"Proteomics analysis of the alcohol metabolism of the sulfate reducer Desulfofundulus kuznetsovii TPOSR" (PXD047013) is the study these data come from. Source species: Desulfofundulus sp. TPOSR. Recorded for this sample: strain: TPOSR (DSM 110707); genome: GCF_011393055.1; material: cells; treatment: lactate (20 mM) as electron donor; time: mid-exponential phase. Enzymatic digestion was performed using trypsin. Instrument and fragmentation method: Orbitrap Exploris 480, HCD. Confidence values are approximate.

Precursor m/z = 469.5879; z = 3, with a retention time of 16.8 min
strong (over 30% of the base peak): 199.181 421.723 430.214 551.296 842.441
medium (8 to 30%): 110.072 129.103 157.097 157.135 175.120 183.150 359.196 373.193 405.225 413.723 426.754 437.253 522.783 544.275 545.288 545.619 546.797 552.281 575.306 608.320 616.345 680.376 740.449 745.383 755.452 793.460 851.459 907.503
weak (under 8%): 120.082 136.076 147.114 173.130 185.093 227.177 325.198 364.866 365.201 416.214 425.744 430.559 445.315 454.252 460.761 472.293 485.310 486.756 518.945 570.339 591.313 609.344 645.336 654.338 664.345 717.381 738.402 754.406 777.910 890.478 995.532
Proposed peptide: VGTGPGSIEHLSPR [99%]
PTMs: none
Formula: C60H99N19O20
Monoisotopic mass: 1405.7314 Da
Precursor mass error: +7.4 ppm
Backbone bonds with an ion: 10 of 13
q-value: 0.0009
Fragment matches: 175.120 is y1, 472.293 is y4, 609.344 is y5, 738.402 is y6, 851.459 is y7, 995.532 is y9, 546.797 is y10(2+), 575.306 is y11(2+), 654.338 is y13(2+), 157.097 is b2, 645.336 is y13-H2O(2+), 129.103 is a2, 110.072 is immonium H